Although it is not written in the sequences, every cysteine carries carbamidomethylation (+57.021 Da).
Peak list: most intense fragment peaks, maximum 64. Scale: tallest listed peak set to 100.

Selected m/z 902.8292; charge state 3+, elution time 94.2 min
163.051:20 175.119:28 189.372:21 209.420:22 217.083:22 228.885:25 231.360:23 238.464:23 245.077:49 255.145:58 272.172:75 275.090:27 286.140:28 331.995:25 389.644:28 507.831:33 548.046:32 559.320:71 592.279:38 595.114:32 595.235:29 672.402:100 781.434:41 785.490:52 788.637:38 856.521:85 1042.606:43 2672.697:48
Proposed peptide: IGLTPQGNLLLSVDEDGQAILTSVPR [90%]
Chemical formula: C118H200N32O40; Theoretical neutral mass: 2705.4600 Da; Error: +2.1 ppm; Share of listed intensity explained: 48%; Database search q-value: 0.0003; Order not fixed by the main ion series: I1-Q18, T22-V24
Annotation: y6 (672.402) | y8 (856.521) | y2 (272.172) | y5 (559.320) | y2-NH3 (255.145) | y7 (785.490) | int DE (245.077) | y1 (175.119) | int DE-CO (217.083)

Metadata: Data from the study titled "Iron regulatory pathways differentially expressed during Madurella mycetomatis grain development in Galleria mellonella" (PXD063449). Material from Madurella mycetomatis was analysed. Sample details: strain: MM55; material: mycelia; treatment: iron limitation; time: 7 days; medium: iron-deplete yeast nitrogen base with glucose and glutamine, pH 6.5; extract: SDS lysate, FASP tryptic digest. Peptides were produced with trypsin as the protease. Acquired on Q Exactive with HCD.